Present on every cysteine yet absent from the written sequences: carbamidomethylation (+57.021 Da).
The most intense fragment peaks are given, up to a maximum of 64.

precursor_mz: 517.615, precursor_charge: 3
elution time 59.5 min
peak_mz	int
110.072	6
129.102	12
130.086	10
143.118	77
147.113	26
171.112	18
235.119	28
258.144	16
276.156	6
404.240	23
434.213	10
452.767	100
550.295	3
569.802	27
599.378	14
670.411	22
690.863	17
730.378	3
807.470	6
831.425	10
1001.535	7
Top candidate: AVLEHGITGNGQVQK - 90%
Modified residues: none | Formula: C66H111N21O22 | Calculated monoisotopic mass: 1549.8213 Da | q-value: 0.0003 | Protein: Histidine--tRNA ligase (hisS, Q88PJ6) | Position in protein: 91-105 | Protein's organism: Pseudomonas putida | Neutral mass: 1549.823 Da | Residues the ladder does not order: A1-V2, L3-E4, G6-I7, G9-Q14
Matched peaks: {"147.113": "y1", "730.378": "y7", "831.425": "y8", "1001.535": "y10", "569.802": "y11++", "690.863": "y13++", "171.112": "b2", "550.295": "b5", "129.102": "y1-H2O", "130.086": "y1-NH3", "258.144": "y2-NH3", "143.118": "a2", "110.072": "H immonium"}

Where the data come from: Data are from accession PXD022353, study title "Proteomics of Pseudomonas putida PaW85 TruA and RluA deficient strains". The sample was taken from Pseudomonas putida KT2440. Recorded for this sample: strain: PaW85 (KT2440 isogenic); material: whole cells; genotype: wild type; medium: M9 glucose + casamino acids; time: mid-log phase. Enzyme: trypsin. The data come from LTQ Orbitrap XL.